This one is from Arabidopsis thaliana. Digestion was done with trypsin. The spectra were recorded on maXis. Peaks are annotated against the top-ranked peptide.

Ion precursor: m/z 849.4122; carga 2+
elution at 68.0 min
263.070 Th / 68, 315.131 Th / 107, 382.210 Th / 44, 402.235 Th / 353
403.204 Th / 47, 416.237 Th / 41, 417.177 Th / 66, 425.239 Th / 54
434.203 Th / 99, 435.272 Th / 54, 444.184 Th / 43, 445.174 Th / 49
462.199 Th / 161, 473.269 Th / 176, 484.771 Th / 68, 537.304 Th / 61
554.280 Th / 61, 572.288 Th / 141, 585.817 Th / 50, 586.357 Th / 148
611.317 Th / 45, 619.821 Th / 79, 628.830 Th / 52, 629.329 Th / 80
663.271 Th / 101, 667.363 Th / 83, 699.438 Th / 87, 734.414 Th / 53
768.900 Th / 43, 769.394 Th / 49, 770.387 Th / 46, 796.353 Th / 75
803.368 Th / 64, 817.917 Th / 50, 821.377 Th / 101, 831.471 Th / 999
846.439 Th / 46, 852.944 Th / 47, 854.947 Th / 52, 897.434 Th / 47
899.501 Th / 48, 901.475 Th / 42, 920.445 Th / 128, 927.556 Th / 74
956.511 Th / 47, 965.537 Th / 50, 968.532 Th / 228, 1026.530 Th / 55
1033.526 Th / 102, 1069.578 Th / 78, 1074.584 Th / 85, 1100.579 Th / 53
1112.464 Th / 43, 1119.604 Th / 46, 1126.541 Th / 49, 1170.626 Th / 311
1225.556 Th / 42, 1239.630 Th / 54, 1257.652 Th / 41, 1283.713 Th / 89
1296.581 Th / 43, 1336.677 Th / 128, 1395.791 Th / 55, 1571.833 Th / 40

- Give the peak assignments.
  402.235 y4, 473.269 y5, 586.357 y6, 699.438 y7, 927.556 y9, 1074.584 y10, 1336.677 y12, 263.070 b2, 1112.464 b9, 1225.556 b10, 1296.581 b11

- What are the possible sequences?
  DM[Oxidation]VDFM[Oxidation]DLLLAPASK 0.99

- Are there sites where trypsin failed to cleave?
  Count: 0.

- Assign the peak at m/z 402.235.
  The peak at m/z 402.235 is the ion y4, which here means the last 4 residues (PASK), charge 1+.